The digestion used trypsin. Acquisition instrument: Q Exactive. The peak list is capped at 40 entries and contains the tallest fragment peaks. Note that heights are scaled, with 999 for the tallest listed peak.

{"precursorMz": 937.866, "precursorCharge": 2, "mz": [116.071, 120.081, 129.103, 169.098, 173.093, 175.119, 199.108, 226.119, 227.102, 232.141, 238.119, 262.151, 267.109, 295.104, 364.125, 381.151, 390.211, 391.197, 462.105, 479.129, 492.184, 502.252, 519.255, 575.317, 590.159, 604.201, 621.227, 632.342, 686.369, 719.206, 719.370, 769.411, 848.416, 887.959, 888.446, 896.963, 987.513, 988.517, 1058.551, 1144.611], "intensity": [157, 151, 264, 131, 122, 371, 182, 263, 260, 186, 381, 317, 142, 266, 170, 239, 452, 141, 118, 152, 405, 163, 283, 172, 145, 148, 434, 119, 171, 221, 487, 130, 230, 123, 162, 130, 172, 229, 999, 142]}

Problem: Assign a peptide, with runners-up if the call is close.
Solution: (pyro)-QGS(ph)GS(ph)QEPLESIEGTGR
Assignment confidence: secure

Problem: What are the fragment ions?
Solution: 175.119 is y1 +R | 232.141 is y2 +G | 390.211 is y4 +GT | 519.255 is y5 +E | 632.342 is y6 +I | 719.370 is y7 +S | 848.416 is y8 +E | 1058.551 is y10 +PL | 295.104 is b4-H3PO4 | 462.105 is b5-H3PO4 | 590.159 is b6-H3PO4 | 719.206 is b7-H3PO4 | 199.108 is internal EP-CO | 227.102 is internal EP

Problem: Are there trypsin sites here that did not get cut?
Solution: No missed cleavages.